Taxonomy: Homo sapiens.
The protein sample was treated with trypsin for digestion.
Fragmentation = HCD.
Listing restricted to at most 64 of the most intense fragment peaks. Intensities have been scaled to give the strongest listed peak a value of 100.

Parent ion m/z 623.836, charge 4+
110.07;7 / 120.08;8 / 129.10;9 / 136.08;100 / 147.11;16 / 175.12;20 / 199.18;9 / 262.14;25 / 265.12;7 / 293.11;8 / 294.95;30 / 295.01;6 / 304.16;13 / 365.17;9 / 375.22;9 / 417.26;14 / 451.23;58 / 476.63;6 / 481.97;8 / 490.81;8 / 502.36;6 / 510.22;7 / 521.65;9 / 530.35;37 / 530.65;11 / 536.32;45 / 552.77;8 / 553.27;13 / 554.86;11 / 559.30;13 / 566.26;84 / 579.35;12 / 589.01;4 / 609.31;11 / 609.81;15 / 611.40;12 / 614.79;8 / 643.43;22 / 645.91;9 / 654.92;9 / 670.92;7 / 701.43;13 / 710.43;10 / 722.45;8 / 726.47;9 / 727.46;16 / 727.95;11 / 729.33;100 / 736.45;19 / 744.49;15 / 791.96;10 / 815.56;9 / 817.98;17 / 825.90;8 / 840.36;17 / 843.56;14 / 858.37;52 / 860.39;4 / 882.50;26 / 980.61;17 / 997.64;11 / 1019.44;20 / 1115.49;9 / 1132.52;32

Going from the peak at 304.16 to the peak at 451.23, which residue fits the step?
A residue mass of 147.07, that of phenylalanine (F), matches the observed gap of 147.07.

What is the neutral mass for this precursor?
The value is 2491.315 Da, the product of (m/z − 1.00728) and 4.

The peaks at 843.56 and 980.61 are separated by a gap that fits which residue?
The distance between the peaks is 137.05, which fits the residue mass of histidine (H), 137.06.

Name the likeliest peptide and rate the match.
* RLFLLTVHKLSYYEYDFER [99%]

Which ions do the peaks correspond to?
Imm-H 110.07
Imm-F 120.08
Imm-Y 136.08
y1+ 175.12
YE-CO internal 265.12
YE internal 293.11
y2+ 304.16
y5++ 365.17
b3+ 417.26
y3+ 451.23
b8++ 490.81
a4+ 502.36
b4+ 530.35
b9++ 554.86
y4+ 566.26
b10++ 611.40
b5+ 643.43
b11-H2O++ 645.91
b11++ 654.92
b6-H2O+ 726.47
b6-NH3+ 727.46
y5+ 729.33
b12++ 736.45
b6+ 744.49
a7+ 815.56
b13++ 817.98
y6-H2O+ 840.36
b7+ 843.56
y6+ 858.37
b14++ 882.50
b8+ 980.61

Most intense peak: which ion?
At m/z 729.33 the ion is y5+, which denotes the last 5 residues (YDFER), charge 1+.

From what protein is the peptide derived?
Tyrosine-protein kinase BTK (BTK, Q06187), residues 28 to 46.

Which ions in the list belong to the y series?
y1, y2, y3, y4, y5 and y6.

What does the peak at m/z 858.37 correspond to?
At m/z 858.37 the ion is y6+, which denotes the last 6 residues (EYDFER), charge 1+.